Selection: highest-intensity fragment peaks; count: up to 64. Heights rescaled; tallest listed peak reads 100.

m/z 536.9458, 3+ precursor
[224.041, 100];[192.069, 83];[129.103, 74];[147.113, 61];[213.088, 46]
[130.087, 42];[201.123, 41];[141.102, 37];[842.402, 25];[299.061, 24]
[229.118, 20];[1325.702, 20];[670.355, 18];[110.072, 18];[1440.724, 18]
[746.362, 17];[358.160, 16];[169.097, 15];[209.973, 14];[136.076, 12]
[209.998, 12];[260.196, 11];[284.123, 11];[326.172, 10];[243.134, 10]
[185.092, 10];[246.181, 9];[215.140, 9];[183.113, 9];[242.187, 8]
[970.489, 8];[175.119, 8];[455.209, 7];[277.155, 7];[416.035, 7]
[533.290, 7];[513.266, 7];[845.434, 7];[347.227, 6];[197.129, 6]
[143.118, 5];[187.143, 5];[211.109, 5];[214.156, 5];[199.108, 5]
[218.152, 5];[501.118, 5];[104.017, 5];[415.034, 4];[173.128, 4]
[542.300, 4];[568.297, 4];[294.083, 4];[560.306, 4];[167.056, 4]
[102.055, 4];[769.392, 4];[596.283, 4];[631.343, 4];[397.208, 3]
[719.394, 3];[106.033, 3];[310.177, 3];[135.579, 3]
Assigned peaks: 129.103 y1-H2O; 147.113 y1; 130.087 y1-NH3; 141.102 a2; 842.402 y8; 1325.702 y12; 670.355 y6; 110.072 imm H; 1440.724 y13; 358.160 internal-DLE; 169.097 b2; 284.123 b3; 326.172 internal-PDL; 246.181 y2; 970.489 y9; 533.290 y5; 513.266 y14³⁺; 347.227 y3; 542.300 y10²⁺; 568.297 internal-PDLEL; 102.055 imm E; 769.392 y14²⁺; 397.208 b4
Best hit: APDLELKGDHGETVK, confident, 99%
Mods: none
Mass error: +0.0 ppm
Explained intensity: 43%
Measured neutral mass: 1607.816 Da

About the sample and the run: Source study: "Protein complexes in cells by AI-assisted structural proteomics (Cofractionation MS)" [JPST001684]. The sample comes from Bacillus subtilis subsp. subtilis str. 168. Enzyme: trypsin. The instrument was Q Exactive.